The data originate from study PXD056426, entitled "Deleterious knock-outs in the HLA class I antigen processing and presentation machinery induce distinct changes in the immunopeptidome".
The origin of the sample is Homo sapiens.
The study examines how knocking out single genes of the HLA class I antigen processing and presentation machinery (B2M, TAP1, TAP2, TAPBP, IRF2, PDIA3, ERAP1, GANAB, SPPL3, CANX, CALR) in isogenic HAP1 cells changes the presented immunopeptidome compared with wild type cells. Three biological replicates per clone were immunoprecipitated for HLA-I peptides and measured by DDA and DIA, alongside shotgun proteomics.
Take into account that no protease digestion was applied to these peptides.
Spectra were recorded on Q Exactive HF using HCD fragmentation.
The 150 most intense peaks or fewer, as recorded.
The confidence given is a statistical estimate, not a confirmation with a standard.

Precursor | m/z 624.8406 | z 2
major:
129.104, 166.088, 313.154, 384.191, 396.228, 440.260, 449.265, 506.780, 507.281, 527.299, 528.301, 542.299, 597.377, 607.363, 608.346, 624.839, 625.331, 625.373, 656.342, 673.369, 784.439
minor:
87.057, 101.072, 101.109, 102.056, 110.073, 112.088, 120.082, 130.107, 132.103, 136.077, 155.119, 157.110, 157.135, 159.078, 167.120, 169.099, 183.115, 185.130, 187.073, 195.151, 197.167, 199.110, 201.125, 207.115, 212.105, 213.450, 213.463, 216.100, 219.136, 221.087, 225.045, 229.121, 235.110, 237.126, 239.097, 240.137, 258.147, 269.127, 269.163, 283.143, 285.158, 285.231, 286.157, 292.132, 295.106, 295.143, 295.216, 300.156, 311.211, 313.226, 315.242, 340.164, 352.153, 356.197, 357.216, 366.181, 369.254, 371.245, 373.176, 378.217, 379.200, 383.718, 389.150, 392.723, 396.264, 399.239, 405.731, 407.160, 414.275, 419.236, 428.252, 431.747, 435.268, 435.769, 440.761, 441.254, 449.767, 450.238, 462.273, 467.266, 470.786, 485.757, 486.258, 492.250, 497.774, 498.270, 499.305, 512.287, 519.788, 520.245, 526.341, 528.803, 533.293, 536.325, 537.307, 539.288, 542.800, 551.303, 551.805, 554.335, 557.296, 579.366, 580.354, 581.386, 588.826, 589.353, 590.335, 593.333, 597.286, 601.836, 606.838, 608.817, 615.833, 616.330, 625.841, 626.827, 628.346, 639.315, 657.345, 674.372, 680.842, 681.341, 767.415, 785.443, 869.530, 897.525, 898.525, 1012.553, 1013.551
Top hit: REIQEKLDAF
Assignment confidence: 99%
Calculated monoisotopic mass: 1247.6510 Da
Precursor error: +12.5 ppm
Bond coverage: 8 of 9
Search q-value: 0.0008
Source protein: Dynamin-like GTPase OPA1, mitochondrial (OPA1, O60313)
Protein positions: 943-952
Taxon: Homo sapiens
Measured neutral mass: 1247.667 Da
Residues whose order the peaks leave open: R1-E2
Ions assigned:
101.072 Q immonium
101.109 K immonium
102.056 E immonium
112.088 R-NH3 immonium
120.082 F immonium
166.088 y1
237.126 y2
269.127 b2-NH3
286.157 b2
300.156 int. LDA
352.153 y3
357.216 int. KLD
371.245 a3
383.718 b6-H2O++
392.723 b6++
399.239 b3
428.252 int. KLDA
440.260 b7-H2O++
440.761 b7-H2O++ M+1
449.265 b7++
449.767 b7++ M+1
486.258 int. EKLD
497.774 b8-H2O++
498.270 b8-NH3++
499.305 a4
506.780 b8++
507.281 b8++ M+1
527.299 b4
533.293 b9-H2O++
542.299 b9++
542.800 b9++ M+1
593.333 y5
615.833 parent-H2O++
616.330 parent-NH3++
624.839 parent++
625.331 parent++ M+1
625.841 parent++ M+2
628.346 a5
639.315 b5-NH3
656.342 b5
657.345 b5 M+1
767.415 b6-NH3
784.439 b6
785.443 b6 M+1
869.530 a7
897.525 b7
898.525 b7 M+1
1012.553 b8
1013.551 b8 M+1